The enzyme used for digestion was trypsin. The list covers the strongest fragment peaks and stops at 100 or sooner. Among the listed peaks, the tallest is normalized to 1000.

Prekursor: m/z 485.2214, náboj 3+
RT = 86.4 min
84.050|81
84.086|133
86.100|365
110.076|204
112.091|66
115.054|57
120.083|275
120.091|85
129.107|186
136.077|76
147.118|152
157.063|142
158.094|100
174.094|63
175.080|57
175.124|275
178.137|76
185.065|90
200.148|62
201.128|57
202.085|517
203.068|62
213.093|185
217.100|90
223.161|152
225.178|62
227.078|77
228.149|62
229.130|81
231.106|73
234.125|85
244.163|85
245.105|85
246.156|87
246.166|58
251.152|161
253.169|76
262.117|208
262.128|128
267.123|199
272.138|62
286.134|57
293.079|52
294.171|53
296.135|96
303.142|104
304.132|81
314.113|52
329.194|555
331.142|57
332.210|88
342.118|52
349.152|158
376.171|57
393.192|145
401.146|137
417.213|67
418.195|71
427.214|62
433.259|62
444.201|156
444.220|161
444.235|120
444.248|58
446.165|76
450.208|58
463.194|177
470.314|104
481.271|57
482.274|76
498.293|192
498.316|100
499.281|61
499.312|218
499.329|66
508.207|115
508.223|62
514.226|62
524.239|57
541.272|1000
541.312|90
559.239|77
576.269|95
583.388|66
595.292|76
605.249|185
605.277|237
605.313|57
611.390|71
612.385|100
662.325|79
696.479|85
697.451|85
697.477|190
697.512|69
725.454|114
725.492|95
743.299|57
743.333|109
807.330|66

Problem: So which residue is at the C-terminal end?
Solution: Arginine, written R.

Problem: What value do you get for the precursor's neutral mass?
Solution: Neutral mass = 3 × (m/z − 1.00728) = 1452.642 Da.

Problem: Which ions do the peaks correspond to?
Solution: [(246.16, "y2"), (393.19, "y3"), (508.22, "y4"), (605.28, "y5"), (303.14, "y5++"), (807.33, "y7"), (418.20, "y11+++"), (202.09, "b2"), (349.15, "b3"), (463.19, "b4"), (576.27, "b5"), (158.09, "y1-NH3"), (229.13, "y2-NH3"), (329.19, "y3-CH4SO"), (376.17, "y3-NH3"), (444.22, "y4-CH4SO"), (541.27, "y5-CH4SO"), (743.33, "y7-CH4SO"), (331.14, "b3-H2O"), (446.17, "b4-NH3"), (120.08, "imm(F)")]

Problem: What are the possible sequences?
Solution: SNFNIASDPDM[Oxidation]AR
Assignment confidence: 99%